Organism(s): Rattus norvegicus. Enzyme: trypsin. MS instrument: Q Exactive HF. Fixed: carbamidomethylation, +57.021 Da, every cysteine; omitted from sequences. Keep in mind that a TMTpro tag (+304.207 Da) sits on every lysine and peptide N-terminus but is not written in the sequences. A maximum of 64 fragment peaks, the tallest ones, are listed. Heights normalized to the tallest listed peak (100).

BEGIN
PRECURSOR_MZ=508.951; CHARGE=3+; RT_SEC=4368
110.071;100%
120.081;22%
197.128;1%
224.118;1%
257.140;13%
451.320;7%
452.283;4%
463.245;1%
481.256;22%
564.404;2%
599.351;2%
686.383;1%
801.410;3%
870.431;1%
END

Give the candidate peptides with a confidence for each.
#1 FFSDCLK 99%

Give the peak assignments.
| m/z | ion |
|---|---|
| 120.081 | immonium F |
| 451.320 | y1 |
| 452.283 | b1 |
| 564.404 | y2 |
| 599.351 | b2 |
| 686.383 | b3 |
| 801.410 | b4 |

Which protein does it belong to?
Inactive dipeptidyl peptidase 10 (Dpp10, Q6Q629), residues 776 to 782.